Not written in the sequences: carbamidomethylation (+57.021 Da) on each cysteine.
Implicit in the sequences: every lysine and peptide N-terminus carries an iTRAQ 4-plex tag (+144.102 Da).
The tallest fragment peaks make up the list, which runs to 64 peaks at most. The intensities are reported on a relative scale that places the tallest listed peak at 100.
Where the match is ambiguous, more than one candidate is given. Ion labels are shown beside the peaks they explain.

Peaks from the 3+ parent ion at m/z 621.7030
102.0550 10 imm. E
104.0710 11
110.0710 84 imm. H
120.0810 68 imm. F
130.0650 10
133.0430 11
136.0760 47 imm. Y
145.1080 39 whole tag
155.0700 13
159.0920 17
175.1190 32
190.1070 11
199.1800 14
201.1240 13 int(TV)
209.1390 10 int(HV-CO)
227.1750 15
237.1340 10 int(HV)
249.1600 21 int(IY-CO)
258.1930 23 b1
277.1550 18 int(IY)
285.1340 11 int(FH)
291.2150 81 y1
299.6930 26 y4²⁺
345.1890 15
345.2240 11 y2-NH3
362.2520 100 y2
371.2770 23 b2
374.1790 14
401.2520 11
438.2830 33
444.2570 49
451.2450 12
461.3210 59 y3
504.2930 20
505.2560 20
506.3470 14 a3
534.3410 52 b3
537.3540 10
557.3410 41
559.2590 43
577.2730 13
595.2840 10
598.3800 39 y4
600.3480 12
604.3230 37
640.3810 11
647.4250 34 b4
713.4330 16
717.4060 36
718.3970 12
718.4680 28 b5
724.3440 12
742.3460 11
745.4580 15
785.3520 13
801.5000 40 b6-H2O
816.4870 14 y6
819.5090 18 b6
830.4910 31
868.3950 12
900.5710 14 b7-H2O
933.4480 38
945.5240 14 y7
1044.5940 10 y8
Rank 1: IIYIATVEAFHVAK [99%]
Formula: C84[13C]6H143N19[15N]2O21 | Explained intensity: 58% | Bonds covered: 12 of 13 | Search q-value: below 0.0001 | Organism: Mus musculus

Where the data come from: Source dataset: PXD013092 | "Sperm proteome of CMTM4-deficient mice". Organism(s): Mus musculus. Sample conditions: material: sperm; itraq mix: Cmtm4 knockout and wild type. Digest: trypsin. The peptides were measured on Q Exactive.